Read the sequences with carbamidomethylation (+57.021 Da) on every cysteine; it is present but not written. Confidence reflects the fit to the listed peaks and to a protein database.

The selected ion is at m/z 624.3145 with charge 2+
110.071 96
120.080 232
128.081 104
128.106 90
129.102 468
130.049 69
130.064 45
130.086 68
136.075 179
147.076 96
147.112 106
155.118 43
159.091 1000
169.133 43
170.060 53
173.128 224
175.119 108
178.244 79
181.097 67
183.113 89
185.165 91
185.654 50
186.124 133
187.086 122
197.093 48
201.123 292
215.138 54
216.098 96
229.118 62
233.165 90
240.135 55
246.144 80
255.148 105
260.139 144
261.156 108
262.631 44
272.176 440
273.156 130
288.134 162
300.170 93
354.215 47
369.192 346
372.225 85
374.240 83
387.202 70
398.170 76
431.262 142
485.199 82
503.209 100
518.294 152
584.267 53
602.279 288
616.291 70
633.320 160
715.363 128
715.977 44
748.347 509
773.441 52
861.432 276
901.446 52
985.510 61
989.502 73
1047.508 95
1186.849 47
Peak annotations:
* 147.076 = y(1)
* 246.144 = y(2)
* 374.240 = y(3)
* 431.262 = y(4)
* 518.294 = y(5)
* 633.320 = y(6)
* 748.347 = y(7)
* 861.432 = y(8)
* 1047.508 = y(9)
* 201.123 = b(2)
* 387.202 = b(3)
* 130.049 = y(1)-NH3
* 229.118 = y(2)-NH3
* 616.291 = y(6)-NH3
* 183.113 = b(2)-H2O
* 369.192 = b(3)-H2O
* 173.128 = a(2)
* 186.124 = internal GK
* 260.139 = internal TW-CO
* 272.176 = internal WI-CO
* 273.156 = internal SGK
* 288.134 = internal TW
* 300.170 = internal WI
* 372.225 = internal SGKV
* 159.091 = Imm-W
Leading candidate: VTWIDDSGKVQ - 0.99
Mods: none
Error: -3.9 ppm
Intensity explained: 57%
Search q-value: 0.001
Precursor neutral mass: 1246.614 Da

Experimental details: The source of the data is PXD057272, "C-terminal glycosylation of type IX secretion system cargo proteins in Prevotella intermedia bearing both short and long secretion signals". Source organism: Prevotella intermedia ATCC 25611 = DSM 20706. Recorded for this sample: strain: ATCC 25611; medium: brain-heart infusion and tryptic soy broth with hemin, vitamin K and cysteine; time: 24 h growth. The protease here was trypsin. Source instrument: Orbitrap Fusion Lumos.